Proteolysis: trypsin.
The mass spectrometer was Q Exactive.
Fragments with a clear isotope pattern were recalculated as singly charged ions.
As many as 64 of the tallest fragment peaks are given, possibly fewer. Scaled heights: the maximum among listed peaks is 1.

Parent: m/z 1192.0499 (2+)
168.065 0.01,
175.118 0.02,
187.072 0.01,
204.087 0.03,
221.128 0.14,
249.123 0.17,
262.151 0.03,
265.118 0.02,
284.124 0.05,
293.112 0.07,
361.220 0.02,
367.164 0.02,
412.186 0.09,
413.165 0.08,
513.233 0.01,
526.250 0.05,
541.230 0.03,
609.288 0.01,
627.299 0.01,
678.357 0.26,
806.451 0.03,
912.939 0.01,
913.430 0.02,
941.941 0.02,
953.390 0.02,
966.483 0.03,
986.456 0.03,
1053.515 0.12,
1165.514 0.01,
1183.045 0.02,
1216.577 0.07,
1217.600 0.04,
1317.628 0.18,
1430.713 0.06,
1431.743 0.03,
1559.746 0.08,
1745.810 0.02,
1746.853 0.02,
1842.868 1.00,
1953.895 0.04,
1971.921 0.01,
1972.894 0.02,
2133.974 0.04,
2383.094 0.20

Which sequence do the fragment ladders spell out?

With m/z 1192.0499 and charge 2+, the precursor has a neutral mass of 2382.085 Da.

y ladder, starting at 19.018 for water plus a proton, read from the C-terminus:
y1 175.118: +156.100 = R
y2 262.151: +87.033 = S
y3 361.220: +99.069 = V
y(n) 678.357: +317.137 = a mass that would fit M + W
y(n) 806.451: +128.094 = K
y(n) 966.483: +160.032 = C(+57.02)
y(n) 1053.515: +87.032 = S
y(n) 1216.577: +163.062 = Y
y(n) 1317.628: +101.051 = T
y(n) 1430.713: +113.085 = L/I
y(n) 1559.746: +129.033 = E
y(n) 1745.810: +186.064 = a mass that would fit W, or A + D, or E + G
y(n) 1842.868: +97.058 = P
y(n) 1971.921: +129.053 = E
Whole peptide (MH+) minus the last y ion: 411.17 = an unresolved gap

We read the b series from the N-terminus, starting from a proton (1.007):
b2 249.123: +248.116 = a mass that would fit F + T
b3 412.186: +163.063 = Y
b4 541.230: +129.044 = E
b(n) 953.390: +412.160 = an unresolved gap

Result: <248.116>YEP<186.064>ELTYSC[Carbamidomethyl]K<317.137>VSR, incomplete where a mass is shown. Mass does not tell L from I, so L stands for either.

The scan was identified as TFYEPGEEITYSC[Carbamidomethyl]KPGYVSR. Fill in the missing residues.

248.116: TF, 248.116 by calculation
186.064: GE, 186.064 by calculation
317.137: PGY, 317.138 by calculation
Whole peptide: calculated 2382.084 Da, measured 2382.085.

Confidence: 0.99
Annotation: [(175.118, "y1"), (262.151, "y2"), (361.220, "y3"), (678.357, "y6"), (806.451, "y7"), (966.483, "y8"), (1053.515, "y9"), (1216.577, "y10"), (1317.628, "y11"), (1430.713, "y12"), (1559.746, "y13"), (1745.810, "y15"), (1842.868, "y16"), (1971.921, "y17"), (986.456, "y17^2"), (249.123, "b2"), (412.186, "b3"), (541.230, "b4"), (953.390, "b8"), (912.939, "y16-18^2"), (913.430, "y16-17^2"), (1953.895, "y17-18"), (221.128, "a2"), (513.233, "a4"), (1183.045, "p-18^2"), (2383.094, "p"), (187.072, "internal GE"), (265.118, "internal TY"), (284.124, "internal EPG"), (293.112, "internal YE"), (413.165, "internal EPGE"), (526.250, "internal PGEEI"), (627.299, "internal PGEEIT")]